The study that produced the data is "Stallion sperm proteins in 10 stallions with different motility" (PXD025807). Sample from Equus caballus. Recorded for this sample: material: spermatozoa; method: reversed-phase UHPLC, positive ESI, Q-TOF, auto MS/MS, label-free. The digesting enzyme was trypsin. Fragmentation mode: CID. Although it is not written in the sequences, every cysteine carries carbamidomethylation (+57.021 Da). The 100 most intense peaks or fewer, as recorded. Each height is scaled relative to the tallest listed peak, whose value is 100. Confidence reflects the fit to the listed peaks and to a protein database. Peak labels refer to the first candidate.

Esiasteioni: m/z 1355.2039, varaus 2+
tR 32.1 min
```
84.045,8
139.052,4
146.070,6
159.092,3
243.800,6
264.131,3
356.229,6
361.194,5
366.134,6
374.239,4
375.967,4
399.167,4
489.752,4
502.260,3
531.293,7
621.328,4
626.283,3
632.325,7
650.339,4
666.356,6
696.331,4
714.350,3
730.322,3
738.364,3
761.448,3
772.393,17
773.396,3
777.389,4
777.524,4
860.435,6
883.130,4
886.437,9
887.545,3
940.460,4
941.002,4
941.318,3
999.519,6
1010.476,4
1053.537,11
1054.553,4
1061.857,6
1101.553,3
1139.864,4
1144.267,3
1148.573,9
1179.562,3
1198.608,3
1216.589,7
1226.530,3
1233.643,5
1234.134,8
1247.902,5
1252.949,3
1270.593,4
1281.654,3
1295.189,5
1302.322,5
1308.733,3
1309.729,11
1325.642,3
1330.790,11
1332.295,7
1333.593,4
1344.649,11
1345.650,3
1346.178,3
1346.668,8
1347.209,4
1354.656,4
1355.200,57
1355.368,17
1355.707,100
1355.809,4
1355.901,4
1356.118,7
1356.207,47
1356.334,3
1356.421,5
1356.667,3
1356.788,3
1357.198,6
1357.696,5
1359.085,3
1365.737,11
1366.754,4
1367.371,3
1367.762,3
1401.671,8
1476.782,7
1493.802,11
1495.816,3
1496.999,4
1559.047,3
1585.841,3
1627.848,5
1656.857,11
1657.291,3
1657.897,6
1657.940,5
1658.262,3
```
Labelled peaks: 1355.71 -> parent^2+i; 1355.20 -> parent^2; 772.39 -> y6; 1656.86 -> y14; 1344.65 -> b10; 1493.80 -> y13; 1053.54 -> b8; 1365.74 -> y12; 886.44 -> y7; 84.05 -> imm Q-NH3; 1346.67 -> parent-NH3^2; 1401.67 -> b11; 1476.78 -> y13-NH3; 1216.59 -> b9; 356.23 -> y3-H2O; 999.52 -> y8; 777.39 -> b6; 374.24 -> y3; 940.46 -> b7; 1281.65 -> y21^2; 773.40 -> y6+i; 1308.73 -> y11; 1198.61 -> b9-H2O; 502.26 -> internal PQYL; 159.09 -> imm W; 1346.18 -> parent-H2O^2; 1345.65 -> b10+i
Sequence: FPQYLQYLYQGPIVLNPWDQVK
Confidence: 0.99
Molecular formula: C132H189N29O33
Calculated monoisotopic mass: 2708.4003 Da
Explained intensity: 46%
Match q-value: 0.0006
From protein: Alpha-S2-casein (CSN1S2, P02663)
Protein positions: 107-128
Protein's organism: Bos taurus
Precursor neutral mass: 2708.393 Da